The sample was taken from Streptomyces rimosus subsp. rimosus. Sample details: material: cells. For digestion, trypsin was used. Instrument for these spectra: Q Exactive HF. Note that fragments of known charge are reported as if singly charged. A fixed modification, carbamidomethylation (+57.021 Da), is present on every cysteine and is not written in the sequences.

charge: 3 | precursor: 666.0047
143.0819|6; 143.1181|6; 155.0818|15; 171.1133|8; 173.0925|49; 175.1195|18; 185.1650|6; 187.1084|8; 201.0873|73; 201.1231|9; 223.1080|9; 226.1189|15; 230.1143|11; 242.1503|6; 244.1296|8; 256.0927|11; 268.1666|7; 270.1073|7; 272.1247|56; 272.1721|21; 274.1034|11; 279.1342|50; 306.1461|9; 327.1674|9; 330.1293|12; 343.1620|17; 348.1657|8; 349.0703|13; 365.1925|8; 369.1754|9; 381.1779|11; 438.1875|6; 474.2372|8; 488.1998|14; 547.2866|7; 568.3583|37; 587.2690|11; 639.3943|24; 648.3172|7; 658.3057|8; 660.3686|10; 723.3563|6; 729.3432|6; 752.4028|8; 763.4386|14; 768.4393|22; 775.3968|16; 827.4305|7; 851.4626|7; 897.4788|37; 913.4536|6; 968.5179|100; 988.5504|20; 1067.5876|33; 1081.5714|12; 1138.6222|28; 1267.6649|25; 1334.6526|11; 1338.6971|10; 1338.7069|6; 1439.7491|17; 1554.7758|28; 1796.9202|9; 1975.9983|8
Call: AEAAVDTAEAVAEEAPAKPR
Estimated confidence: 99%
Elemental formula: C84H138N24O32 | Mass error: +0.7 ppm | Intensity explained: 62% | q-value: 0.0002 | Protein match: RNA helicase (cshA, A0ABY3Z3Z7) | Species: Streptomyces rimosus | Residues the ladder does not order: A1-E2, P16-K18
Fragment ions:
143.0819|6 "internal AA"; 143.1181|6 "internal AV-CO"; 155.0818|15 "?"; 171.1133|8 "internal AV"; 173.0925|49 "a2+"; 175.1195|18 "y1+"; 185.1650|6 "?"; 187.1084|8 "?"; 201.0873|73 "b2+"; 201.1231|9 "?"; 223.1080|9 "?"; 226.1189|15 "?"; 230.1143|11 "?"; 242.1503|6 "internal AAV"; 244.1296|8 "a3+"; 256.0927|11 "?"; 268.1666|7 "?"; 270.1073|7 "?"; 272.1247|56 "b3+"; 272.1721|21 "y2+"; 274.1034|11 "?"; 279.1342|50 "?"; 306.1461|9 "?"; 327.1674|9 "?"; 330.1293|12 "internal AEE"; 343.1620|17 "b4+"; 348.1657|8 "?"; 349.0703|13 "?"; 365.1925|8 "?"; 369.1754|9 "internal EAPA"; 381.1779|11 "?"; 438.1875|6 "?"; 474.2372|8 "?"; 488.1998|14 "?"; 547.2866|7 "?"; 568.3583|37 "y5+"; 587.2690|11 "?"; 639.3943|24 "y6+"; 648.3172|7 "?"; 658.3057|8 "b7+"; 660.3686|10 "?"; 723.3563|6 "?"; 729.3432|6 "b8+"; 752.4028|8 "?"; 763.4386|14 "?"; 768.4393|22 "y7+"; 775.3968|16 "?"; 827.4305|7 "y16++"; 851.4626|7 "?"; 897.4788|37 "y8+"; 913.4536|6 "?"; 968.5179|100 "y9+"; 988.5504|20 "?"; 1067.5876|33 "y10+"; 1081.5714|12 "?"; 1138.6222|28 "y11+"; 1267.6649|25 "y12+"; 1334.6526|11 "?"; 1338.6971|10 "y13+"; 1338.7069|6 "?"; 1439.7491|17 "y14+"; 1554.7758|28 "y15+"; 1796.9202|9 "?"; 1975.9983|8 "?"